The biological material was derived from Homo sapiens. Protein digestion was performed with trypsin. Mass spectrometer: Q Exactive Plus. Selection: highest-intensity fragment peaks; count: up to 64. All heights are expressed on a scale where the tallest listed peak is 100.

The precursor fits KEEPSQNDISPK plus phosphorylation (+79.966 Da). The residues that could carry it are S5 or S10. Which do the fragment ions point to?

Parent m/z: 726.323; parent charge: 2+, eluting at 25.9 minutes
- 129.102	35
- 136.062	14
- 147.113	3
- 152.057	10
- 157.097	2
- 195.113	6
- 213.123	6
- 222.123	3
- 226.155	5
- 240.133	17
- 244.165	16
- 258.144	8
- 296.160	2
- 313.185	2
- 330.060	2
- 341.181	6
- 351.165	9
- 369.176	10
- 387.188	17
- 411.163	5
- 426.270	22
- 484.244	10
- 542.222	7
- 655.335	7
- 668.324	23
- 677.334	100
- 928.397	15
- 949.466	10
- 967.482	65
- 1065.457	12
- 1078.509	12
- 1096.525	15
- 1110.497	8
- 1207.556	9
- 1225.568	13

y3 at 411.163 and b8 at 928.397 can be matched with the modification on S10, but not with it on S5. Modified at S10: KEEPSQNDIS(ph)PK.

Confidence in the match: 99%
Matched peaks:
129.102: y1-H2O
147.113: y1
226.155: y2-H2O
240.133: b2-H2O
244.165: y2
258.144: b2
313.185: y3-H3PO4
369.176: b3-H2O
387.188: b3
411.163: y3
426.270: y4-H3PO4
484.244: b4
542.222: internal PSQND
655.335: y6-H3PO4
677.334: prec-H3PO4++
928.397: b8
967.482: y9-H3PO4
1065.457: y9
1096.525: y10-H3PO4
1110.497: b10-H3PO4
1207.556: b11-H3PO4
1225.568: y11-H3PO4